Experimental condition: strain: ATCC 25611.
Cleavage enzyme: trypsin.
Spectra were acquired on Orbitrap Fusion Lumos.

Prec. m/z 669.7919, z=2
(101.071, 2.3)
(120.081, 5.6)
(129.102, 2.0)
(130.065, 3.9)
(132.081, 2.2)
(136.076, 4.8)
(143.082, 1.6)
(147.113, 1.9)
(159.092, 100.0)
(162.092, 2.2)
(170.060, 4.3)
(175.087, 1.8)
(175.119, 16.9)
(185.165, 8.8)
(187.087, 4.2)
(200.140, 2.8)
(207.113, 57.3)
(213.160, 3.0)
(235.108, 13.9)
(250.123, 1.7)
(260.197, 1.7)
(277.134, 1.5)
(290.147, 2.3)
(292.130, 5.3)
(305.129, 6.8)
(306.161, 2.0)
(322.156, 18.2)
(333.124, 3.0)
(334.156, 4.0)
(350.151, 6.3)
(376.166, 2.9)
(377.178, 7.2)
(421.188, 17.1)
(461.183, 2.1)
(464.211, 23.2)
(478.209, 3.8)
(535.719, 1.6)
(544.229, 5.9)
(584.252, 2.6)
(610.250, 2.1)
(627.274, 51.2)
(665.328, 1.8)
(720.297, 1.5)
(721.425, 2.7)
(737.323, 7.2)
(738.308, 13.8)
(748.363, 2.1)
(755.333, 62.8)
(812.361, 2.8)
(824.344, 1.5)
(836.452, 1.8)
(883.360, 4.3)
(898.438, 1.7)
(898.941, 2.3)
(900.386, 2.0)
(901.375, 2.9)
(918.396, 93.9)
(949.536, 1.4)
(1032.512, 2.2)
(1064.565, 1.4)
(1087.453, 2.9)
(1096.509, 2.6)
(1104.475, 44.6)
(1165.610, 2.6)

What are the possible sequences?
SFWYQYSSDR
Est. probability: 99%
Alternatives: -

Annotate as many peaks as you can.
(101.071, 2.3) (immonium Q)
(120.081, 5.6) (immonium F)
(129.102, 2.0) (?)
(130.065, 3.9) (?)
(132.081, 2.2) (?)
(136.076, 4.8) (immonium Y)
(143.082, 1.6) (?)
(147.113, 1.9) (?)
(159.092, 100.0) (immonium W)
(162.092, 2.2) (?)
(170.060, 4.3) (?)
(175.087, 1.8) (?)
(175.119, 16.9) (y1)
(185.165, 8.8) (?)
(187.087, 4.2) (?)
(200.140, 2.8) (?)
(207.113, 57.3) (a2)
(213.160, 3.0) (?)
(235.108, 13.9) (b2)
(250.123, 1.7) (?)
(260.197, 1.7) (?)
(277.134, 1.5) (?)
(290.147, 2.3) (y2)
(292.130, 5.3) (int YQ)
(305.129, 6.8) (?)
(306.161, 2.0) (int FW-CO)
(322.156, 18.2) (int WY-CO)
(333.124, 3.0) (?)
(334.156, 4.0) (int FW)
(350.151, 6.3) (int WY)
(376.166, 2.9) (?)
(377.178, 7.2) (y3)
(421.188, 17.1) (b3)
(461.183, 2.1) (?)
(464.211, 23.2) (y4)
(478.209, 3.8) (int WYQ)
(535.719, 1.6) (?)
(544.229, 5.9) (y8-NH3(2+))
(584.252, 2.6) (b4)
(610.250, 2.1) (y5-NH3)
(627.274, 51.2) (y5)
(665.328, 1.8) (?)
(720.297, 1.5) (?)
(721.425, 2.7) (?)
(737.323, 7.2) (y6-H2O)
(738.308, 13.8) (y6-NH3)
(748.363, 2.1) (?)
(755.333, 62.8) (y6)
(812.361, 2.8) (?)
(824.344, 1.5) (?)
(836.452, 1.8) (?)
(883.360, 4.3) (?)
(898.438, 1.7) (?)
(898.941, 2.3) (?)
(900.386, 2.0) (y7-H2O)
(901.375, 2.9) (y7-NH3)
(918.396, 93.9) (y7)
(949.536, 1.4) (?)
(1032.512, 2.2) (?)
(1064.565, 1.4) (?)
(1087.453, 2.9) (y8-NH3)
(1096.509, 2.6) (?)
(1104.475, 44.6) (y8)
(1165.610, 2.6) (?)
Probably co-isolated: VLGTTDGAQTDLDGKFELK (3+, m/z 670.01): y1 147.113, b2 213.160, y2 260.197, y6 721.425, y7 836.452, y8 949.536, y9 1064.565, y10 1165.610